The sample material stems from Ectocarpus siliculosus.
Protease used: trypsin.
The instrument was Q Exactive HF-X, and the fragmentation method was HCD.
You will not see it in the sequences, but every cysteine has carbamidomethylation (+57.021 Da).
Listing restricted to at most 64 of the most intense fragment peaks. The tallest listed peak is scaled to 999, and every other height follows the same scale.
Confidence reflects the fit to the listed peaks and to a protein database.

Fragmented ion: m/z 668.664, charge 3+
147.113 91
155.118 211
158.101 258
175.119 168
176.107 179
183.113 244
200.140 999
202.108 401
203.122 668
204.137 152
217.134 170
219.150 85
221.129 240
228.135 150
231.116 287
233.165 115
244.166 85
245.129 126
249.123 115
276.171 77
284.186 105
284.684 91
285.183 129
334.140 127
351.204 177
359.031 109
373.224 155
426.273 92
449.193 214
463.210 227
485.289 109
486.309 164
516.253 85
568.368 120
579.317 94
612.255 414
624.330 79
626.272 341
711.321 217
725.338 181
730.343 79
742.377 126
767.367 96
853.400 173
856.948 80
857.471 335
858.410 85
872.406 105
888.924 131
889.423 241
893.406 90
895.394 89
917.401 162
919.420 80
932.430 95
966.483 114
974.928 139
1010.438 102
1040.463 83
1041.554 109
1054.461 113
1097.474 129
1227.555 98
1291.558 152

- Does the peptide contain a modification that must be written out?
  Yep: oxidation on M11.

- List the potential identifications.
  NLPFKISADEM[+15.9949]YDIFGK, probability 99%

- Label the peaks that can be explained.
  y1 147.113; y3 2+ 176.107; a2 200.140; y2 204.137; b2 228.135; y3 351.204; int PFK 373.224; int LPFK 486.309; y5 579.317; y6-NH3 725.338; y6 742.377; y7-NH3 872.406; y15 2+ 888.924; y7 889.423; y11-CH4SO 1227.555; y11 1291.558

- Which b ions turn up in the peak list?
  b2.

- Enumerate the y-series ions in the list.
  y1, y2, y3, y5, y6, y7, y11 and y15.

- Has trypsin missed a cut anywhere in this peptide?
  1 altogether: after K5.

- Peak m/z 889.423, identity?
  Peak at m/z 889.423, assigned y7: the last 7 residues (MYDIFGK), charge 1+.